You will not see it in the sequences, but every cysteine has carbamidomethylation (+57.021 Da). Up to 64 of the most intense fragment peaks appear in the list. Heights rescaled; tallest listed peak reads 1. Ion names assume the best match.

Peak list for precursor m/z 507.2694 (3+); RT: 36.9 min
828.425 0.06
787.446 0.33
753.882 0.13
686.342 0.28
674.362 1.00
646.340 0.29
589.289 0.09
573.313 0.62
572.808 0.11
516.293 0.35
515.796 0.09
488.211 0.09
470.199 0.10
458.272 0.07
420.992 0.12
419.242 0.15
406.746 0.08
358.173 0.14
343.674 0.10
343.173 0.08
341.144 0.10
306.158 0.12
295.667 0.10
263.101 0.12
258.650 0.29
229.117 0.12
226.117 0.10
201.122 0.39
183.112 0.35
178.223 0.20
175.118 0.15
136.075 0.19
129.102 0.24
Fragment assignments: 175.118 is y(1)+, 306.158 is y(2)+, 419.242 is y(3)+, 516.293 is y(4)+, 258.650 is y(4)++, 573.313 is y(5)+, 674.362 is y(6)+, 787.446 is y(7)+, 458.272 is y(8)++, 572.808 is y(10)++, 646.340 is y(11)++, 229.117 is b(2)+, 358.173 is b(3)-H2O+, 828.425 is b(7)-H2O+, 201.122 is a(2)+, 263.101 is int(FD)
Putative peptide: EVFDNKITGPIMR, probability 99%
Formula: C67H110N18O20S; Mass error: -0.1 ppm; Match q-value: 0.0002; Precursor neutral mass: 1518.786 Da; Order not shown by the fragments: E1-V2, D4-N5

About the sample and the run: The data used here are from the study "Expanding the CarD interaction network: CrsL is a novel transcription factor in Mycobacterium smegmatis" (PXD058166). Derived from Mycolicibacterium smegmatis. Sample conditions: material: cells; genotype: CarD-FLAG; treatment: anhydrotetracycline induction; dose: 1 ng/mL anhydrotetracycline; time: stationary phase (24 h); medium: Middlebrook 7H9 with 0.2% glycerol and 0.05% Tween 80; extract: anti-FLAG immunoprecipitation eluate. Peptides were generated by digestion with trypsin. Fragmentation was carried out by HCD, with Orbitrap Fusion Lumos as the instrument.